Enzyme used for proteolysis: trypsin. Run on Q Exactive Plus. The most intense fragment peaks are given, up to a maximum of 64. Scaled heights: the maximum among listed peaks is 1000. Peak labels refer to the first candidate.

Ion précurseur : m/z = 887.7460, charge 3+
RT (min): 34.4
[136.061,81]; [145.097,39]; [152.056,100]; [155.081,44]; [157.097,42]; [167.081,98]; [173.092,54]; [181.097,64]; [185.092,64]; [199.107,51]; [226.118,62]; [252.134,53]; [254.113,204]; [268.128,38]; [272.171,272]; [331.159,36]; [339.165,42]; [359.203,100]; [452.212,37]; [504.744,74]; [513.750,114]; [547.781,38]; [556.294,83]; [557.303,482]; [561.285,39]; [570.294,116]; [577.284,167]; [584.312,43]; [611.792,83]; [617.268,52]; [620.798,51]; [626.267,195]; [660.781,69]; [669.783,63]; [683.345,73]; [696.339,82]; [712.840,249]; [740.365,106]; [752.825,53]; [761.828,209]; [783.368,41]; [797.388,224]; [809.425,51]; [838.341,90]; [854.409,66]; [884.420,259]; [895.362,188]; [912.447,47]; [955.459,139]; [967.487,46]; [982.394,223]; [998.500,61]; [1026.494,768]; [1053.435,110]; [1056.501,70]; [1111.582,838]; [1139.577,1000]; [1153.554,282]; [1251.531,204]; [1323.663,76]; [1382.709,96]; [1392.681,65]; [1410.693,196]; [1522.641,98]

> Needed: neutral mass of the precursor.
Using (m/z − 1.00728) × 3, the mass is 2660.216 Da.

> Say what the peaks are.
y2 (272.171), y3 (359.203), y5 (557.303), y8 (838.341), y9 (895.362), y10 (982.394), y11 (1053.435), y13 (1251.531), y13^2+ (626.267), y14^2+ (669.783), y16 (1522.641), y16^2+ (761.828), b2 (173.092), b4 (331.159), b6 (584.312), b10 (912.447), b11 (1026.494), b11^2+ (513.750), b12 (1139.577), b12^2+ (570.294), b14 (1323.663), b15 (1410.693), y7-H3PO4 (683.345), y8-H3PO4 (740.365), y9-H3PO4 (797.388), y10-H3PO4 (884.420), y11-H3PO4 (955.459), y12-H3PO4 (1056.501), y13-H3PO4 (1153.554), y13-H3PO4^2+ (577.284), y13-H2O^2+ (617.268), y14-H3PO4^2+ (620.798), y14-H2O^2+ (660.781), y16-H3PO4^2+ (712.840), y16-H2O^2+ (752.825), b2-H2O (155.081), b3-H2O (226.118), b11-H2O^2+ (504.744), b12-H2O^2+ (561.285), b15-H2O (1392.681), a2 (145.097), a11 (998.500), a12 (1111.582), int SP-CO (157.097), int SP-H2O (167.081), int PT-H2O (181.097), int SP (185.092), int PT (199.107)

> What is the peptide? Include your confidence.
ATASPRPSSGNIPSSPTASGGGS[Phospho]PTSPR
Confidence: high

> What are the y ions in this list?
y2, y3, y5, y8, y9, y10, y11, y13, y14 and y16.

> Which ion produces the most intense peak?
m/z 1139.577 is b12: the first 12 residues (ATASPRPSSGNI), charge 1+.